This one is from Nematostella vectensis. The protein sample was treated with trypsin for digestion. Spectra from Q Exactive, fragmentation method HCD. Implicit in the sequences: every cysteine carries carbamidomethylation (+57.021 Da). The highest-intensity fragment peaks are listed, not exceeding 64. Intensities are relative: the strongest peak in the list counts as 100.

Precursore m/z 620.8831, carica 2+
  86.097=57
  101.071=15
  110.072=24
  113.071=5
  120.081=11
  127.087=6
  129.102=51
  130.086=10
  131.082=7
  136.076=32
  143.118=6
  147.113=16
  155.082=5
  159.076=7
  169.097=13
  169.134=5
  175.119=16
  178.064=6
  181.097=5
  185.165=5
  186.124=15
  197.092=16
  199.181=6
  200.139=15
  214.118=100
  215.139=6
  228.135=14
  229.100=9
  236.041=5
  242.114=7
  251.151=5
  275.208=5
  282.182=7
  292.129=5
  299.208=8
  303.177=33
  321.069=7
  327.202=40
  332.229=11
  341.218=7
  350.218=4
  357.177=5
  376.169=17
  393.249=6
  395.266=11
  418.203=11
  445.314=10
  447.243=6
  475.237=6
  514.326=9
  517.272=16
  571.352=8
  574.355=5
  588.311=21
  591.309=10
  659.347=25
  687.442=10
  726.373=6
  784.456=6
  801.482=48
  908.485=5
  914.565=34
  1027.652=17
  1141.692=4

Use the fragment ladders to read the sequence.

The precursor at m/z 620.8831, charge 2+, has a neutral mass of 1239.752 Da.

y ions in order from the C-terminus, measured from water plus a proton (19.018):
y1 147.113: +128.095 = K
y2 275.208: +128.095 = K
y3 332.229: +57.021 = G
y4 445.314: +113.085 = L/I
y5 574.355: +129.041 = E
y6 687.442: +113.087 = L/I
y7 801.482: +114.040 = N
y8 914.565: +113.083 = L/I
y9 1027.652: +113.087 = L/I
y10 1141.692: +114.040 = N
Taking the last y ion from MH+ leaves 99.07 = V

For the b series, read from the N-terminus and start from a proton (1.007):
b2 214.118: +213.111 = a gap that could be G + R, or N + V
b3 327.202: +113.084 = L/I

Match = VNLINLELGKK, mass (calc.) = 1239.755 Da. The mass differences alone cannot distinguish L from I.

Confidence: 0.99
Peak identities: [(147.113, "y1"), (275.208, "y2"), (332.229, "y3"), (445.314, "y4"), (574.355, "y5"), (687.442, "y6"), (801.482, "y7"), (914.565, "y8"), (1027.652, "y9"), (514.326, "y9++"), (1141.692, "y10"), (571.352, "y10++"), (214.118, "b2"), (327.202, "b3"), (129.102, "y1-H2O"), (130.086, "y1-NH3"), (784.456, "y7-NH3"), (197.092, "b2-NH3"), (186.124, "a2"), (299.208, "a3"), (200.139, "int NL-CO"), (228.135, "int NL"), (341.218, "int NLI"), (357.177, "int NLE"), (86.097, "imm(L/I)")]